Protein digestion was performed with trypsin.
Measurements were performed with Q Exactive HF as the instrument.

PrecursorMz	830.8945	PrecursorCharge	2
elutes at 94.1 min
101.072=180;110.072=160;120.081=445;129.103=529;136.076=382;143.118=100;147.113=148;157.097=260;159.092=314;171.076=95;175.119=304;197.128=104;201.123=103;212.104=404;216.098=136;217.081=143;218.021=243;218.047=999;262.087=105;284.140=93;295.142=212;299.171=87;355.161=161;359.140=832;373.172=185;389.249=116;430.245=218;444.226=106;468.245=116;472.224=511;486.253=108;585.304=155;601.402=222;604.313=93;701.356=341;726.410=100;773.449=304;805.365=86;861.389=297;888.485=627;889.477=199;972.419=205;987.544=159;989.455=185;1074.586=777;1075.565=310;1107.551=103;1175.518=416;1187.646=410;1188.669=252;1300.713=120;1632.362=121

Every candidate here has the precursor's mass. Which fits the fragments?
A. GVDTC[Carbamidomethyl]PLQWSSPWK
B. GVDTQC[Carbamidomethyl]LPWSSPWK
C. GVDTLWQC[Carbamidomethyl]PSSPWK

Answer: C

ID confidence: almost certain
Peak labels: 129.103: a2+ | 1175.518: y9+ | 701.356: y6+ | 159.092: immonium W | 861.389: y7+ | 157.097: b2+ | 430.245: y3+ | 972.419: y8-NH3+ | 373.172: b4+ | 989.455: y8+ | 101.072: immonium Q | 355.161: b4-H2O+ | 147.113: y1+ | 468.245: b5-H2O+ | 486.253: b5+ | 604.313: y5+